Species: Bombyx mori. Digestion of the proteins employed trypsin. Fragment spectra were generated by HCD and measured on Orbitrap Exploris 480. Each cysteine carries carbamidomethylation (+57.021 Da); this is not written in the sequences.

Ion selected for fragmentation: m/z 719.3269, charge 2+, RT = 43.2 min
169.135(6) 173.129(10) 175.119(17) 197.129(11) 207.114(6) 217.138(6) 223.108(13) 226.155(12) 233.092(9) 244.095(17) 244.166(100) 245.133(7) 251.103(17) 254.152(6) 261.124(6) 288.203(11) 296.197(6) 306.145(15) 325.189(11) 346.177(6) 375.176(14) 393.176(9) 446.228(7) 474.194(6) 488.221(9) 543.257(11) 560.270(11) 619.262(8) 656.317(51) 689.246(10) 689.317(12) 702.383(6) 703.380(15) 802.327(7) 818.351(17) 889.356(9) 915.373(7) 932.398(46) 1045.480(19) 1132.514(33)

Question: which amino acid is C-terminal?
K, that is, lysine.

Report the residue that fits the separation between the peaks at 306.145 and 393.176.
Delta = 87.031; match: serine (S) (residue mass 87.032).

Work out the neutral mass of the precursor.
Using (m/z − 1.00728) × 2, the mass is 1436.639 Da.

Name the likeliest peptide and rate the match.
AAYSLNEENSDPK
Reliability: very strong
Runners-up: none

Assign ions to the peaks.
223.11 int(YS-CO), 226.16 y2-H2O, 233.09 int(YS-H2O), 244.10 int(NE), 244.17 y2, 251.10 int(YS), 306.15 b3, 393.18 b4, 446.23 y4, 560.27 y5, 689.32 y6, 818.35 y7, 915.37 y8-NH3, 932.40 y8, 1045.48 y9, 1132.51 y10